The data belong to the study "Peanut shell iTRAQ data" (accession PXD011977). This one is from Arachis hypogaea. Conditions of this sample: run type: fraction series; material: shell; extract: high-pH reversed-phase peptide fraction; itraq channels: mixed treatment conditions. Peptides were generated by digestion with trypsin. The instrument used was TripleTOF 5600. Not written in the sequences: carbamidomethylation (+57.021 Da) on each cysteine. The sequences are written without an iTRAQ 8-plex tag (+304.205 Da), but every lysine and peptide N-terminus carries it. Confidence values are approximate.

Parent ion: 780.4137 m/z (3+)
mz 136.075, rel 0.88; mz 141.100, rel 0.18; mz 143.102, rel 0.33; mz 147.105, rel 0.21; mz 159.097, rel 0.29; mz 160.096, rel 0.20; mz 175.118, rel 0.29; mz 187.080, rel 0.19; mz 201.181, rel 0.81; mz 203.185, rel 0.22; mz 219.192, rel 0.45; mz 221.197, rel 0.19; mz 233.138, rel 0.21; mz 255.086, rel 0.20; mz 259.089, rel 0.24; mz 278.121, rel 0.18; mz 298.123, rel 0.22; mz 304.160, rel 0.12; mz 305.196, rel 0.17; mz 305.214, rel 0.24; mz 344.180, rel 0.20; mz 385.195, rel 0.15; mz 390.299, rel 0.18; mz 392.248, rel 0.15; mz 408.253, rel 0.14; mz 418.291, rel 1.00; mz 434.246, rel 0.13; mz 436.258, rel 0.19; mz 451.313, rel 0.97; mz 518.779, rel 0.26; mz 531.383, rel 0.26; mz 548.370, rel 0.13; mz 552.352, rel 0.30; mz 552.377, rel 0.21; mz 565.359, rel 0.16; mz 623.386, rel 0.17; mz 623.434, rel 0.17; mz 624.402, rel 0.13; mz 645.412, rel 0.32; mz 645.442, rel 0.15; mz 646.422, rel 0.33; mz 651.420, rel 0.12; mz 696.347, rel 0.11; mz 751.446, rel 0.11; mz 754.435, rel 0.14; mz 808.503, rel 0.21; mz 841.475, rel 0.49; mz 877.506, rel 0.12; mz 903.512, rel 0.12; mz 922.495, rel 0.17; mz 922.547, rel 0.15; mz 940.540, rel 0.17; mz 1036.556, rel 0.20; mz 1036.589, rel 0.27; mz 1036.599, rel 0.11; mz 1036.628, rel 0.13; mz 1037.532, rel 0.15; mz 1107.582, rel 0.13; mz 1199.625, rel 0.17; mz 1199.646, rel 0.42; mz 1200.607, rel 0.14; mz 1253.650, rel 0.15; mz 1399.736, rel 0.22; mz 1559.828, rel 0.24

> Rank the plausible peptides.
LLNYNNYAEVSMATK - 99%

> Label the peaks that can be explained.
b1 418.29 | y1 451.31 | immonium Y 136.08 | y5 841.48 | b7 1199.65 | b3 645.41 | b6 1036.59 | b2 531.38 | whole tag 305.21 | b9 1399.74 | b4 808.50 | a1 390.30 | y6 940.54 | b5 922.55 | b8-17 1253.65 | y4 754.44

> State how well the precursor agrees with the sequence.
The calculated value is m/z 780.4224, and the resulting error is -11.1 ppm.